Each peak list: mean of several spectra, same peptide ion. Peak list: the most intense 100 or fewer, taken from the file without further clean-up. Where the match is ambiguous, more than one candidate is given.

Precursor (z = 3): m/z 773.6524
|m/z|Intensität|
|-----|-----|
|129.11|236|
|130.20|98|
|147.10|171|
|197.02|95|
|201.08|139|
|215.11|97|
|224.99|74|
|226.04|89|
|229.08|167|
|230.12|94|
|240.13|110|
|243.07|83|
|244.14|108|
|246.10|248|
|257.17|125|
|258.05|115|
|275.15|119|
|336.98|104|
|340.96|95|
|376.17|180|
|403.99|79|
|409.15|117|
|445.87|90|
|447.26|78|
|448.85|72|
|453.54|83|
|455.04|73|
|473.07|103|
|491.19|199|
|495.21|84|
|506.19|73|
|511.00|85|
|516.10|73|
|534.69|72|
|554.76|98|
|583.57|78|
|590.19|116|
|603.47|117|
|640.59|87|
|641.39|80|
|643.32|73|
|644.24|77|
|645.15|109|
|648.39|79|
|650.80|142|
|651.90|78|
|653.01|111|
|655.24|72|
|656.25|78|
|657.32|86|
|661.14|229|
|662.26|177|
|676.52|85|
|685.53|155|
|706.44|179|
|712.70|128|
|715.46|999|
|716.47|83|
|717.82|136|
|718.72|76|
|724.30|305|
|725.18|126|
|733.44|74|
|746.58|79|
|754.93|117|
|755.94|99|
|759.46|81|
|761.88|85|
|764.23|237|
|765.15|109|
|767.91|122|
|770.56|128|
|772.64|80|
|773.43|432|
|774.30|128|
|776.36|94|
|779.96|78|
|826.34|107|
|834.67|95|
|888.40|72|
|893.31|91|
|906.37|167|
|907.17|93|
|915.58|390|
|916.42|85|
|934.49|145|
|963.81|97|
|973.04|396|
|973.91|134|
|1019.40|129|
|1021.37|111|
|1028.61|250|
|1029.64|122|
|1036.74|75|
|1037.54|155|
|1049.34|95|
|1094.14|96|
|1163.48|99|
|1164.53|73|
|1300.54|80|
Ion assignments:
147.10 → y1 +K
275.15 → y2 +Q
376.17 → y3 +T
491.19 → y4 +D
590.19 → y5 +V
776.36 → y7 +DA
934.49 → y9 +GT
1163.48 → y11 +ND
1300.54 → y12 +H
650.80 → y12^2
715.46 → y13^2 +E
915.58 → y17^2
973.04 → y18^2 +D
1037.54 → y19^2 +Q[Deamidated]
246.10 → b2 +MN
1019.40 → b9
129.11 → y1-H2O
257.17 → y2-H2O
643.32 → y6-H2O
644.24 → y6-NH3
229.08 → b2-NH3
712.70 → b13-H2O^2
724.30 → y20-H2O^3 or y20-NH3^3
767.91 → prec-H2O^3
1164.53 → y11 13C
Best hit: MNQ[Deamidated]DGSQQEHNDGTDAVDTQK, uncertain, 40%; alternatively MNQDGSQQ[Deamidated]EHNDGTDAVDTQK, outside chance, 35%; alternatively MNQDGSQ[Deamidated]QEHNDGTDAVDTQK, outside chance, 15%
The peaks do not settle the modification site.

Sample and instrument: In terms of species, the sample is from Zea mays. Tandem mass spectra were obtained by HCD. Fragment tolerance: 0.5 m/z.